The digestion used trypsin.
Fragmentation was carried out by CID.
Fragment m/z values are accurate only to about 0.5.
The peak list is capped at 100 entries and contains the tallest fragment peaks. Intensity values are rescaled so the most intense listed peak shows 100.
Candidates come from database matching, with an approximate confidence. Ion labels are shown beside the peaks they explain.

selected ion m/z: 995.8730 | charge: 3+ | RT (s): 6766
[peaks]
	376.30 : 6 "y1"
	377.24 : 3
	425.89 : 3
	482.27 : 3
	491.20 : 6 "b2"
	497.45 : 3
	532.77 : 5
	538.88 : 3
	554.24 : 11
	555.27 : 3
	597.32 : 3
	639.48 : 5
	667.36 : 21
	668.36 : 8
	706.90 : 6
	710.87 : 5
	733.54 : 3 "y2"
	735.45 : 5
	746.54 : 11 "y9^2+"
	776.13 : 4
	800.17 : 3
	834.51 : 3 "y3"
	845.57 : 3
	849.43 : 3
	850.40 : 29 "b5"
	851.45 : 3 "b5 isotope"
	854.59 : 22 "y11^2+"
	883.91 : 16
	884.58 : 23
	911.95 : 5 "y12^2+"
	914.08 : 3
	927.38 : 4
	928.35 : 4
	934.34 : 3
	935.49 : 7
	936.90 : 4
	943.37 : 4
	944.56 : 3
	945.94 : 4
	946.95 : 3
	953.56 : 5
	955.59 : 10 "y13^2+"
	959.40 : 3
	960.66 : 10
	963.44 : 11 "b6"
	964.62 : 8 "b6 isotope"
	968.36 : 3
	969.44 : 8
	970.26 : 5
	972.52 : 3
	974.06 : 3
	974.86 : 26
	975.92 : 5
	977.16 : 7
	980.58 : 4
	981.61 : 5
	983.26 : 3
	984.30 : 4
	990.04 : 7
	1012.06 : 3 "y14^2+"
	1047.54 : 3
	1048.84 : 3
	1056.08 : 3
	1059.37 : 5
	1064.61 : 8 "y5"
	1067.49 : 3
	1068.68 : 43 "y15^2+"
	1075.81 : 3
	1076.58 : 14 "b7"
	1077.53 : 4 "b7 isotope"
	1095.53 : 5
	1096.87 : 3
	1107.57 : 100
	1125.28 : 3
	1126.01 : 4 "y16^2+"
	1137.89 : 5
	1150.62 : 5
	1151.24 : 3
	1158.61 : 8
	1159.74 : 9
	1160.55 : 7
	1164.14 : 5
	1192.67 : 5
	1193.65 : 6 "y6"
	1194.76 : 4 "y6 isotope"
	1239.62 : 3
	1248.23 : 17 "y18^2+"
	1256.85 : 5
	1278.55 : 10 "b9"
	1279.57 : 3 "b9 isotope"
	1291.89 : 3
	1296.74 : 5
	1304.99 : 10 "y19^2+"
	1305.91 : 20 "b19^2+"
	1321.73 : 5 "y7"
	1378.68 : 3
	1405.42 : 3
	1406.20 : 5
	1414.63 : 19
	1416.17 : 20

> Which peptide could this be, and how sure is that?
(+229.16)-FNPFDLISDSEAVQEETTK(+229.16)K(+229.16)
Confidence: 99%
Close rivals: nothing close

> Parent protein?
Protein piccolo (Pclo, Q9QYX7), residues 170 to 189.

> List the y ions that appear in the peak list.
y1, y2, y3, y5, y6, y7, y9, y11, y12, y13, y14, y15, y16, y18 and y19.

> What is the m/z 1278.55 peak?
That peak, m/z 1278.55, is b9: the first 9 residues (FNPFDLISD), charge 1+.

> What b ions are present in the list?
b2, b5, b6, b7, b9 and b19.